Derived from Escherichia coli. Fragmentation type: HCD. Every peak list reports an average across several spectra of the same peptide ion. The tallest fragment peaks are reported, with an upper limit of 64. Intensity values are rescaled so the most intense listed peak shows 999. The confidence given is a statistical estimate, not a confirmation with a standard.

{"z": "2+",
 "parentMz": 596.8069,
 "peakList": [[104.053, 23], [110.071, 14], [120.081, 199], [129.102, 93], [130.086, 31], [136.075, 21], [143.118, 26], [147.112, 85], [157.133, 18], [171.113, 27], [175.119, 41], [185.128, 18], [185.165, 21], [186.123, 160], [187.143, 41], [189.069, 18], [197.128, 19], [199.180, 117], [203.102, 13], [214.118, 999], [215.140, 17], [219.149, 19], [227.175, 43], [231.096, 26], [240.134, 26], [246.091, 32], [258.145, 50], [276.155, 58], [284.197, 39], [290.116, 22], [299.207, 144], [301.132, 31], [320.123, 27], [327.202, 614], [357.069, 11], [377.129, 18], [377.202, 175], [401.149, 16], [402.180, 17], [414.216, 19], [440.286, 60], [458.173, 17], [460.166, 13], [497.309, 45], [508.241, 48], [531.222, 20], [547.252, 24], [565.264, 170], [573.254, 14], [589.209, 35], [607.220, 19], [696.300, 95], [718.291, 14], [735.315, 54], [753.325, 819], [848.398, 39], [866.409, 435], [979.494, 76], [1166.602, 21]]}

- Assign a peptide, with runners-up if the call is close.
  (+43.01)-GLLIGMGMTEK (high)

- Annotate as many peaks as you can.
  immonium M 104.053 | y1-H2O 129.102 | y1-NH3 130.086 | internal IG-CO 143.118 | y1 147.112 | internal IG 171.113 | a2 186.123 | internal GM 189.069 | internal LL-CO 199.180 | internal TE-CO 203.102 | b2 214.118 | internal LL 227.175 | internal TE 231.096 | internal GMG 246.091 | y2-H2O 258.145 | y2 276.155 | internal LIG 284.197 | internal GMT 290.116 | a3 299.207 | b3 327.202 | internal GMGM 377.129 | y3 377.202 | b4 440.286 | b5 497.309 | y4 508.241 | y5-H2O 547.252 | y5 565.264 | y6 696.300 | y7-H2O 735.315 | y7 753.325 | y8-H2O 848.398 | y8 866.409 | y9 979.494

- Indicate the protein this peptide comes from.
  Putative acyl-CoA dehydrogenase AidB (aidB, P33224), residues 177 to 187.

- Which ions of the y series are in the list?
  y1, y2, y3, y4, y5, y6, y7, y8 and y9.

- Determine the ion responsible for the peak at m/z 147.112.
  Ion: y1. m/z: 147.112. Corresponds to the last residue (K), charge 1+.

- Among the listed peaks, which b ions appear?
  b2, b3, b4 and b5.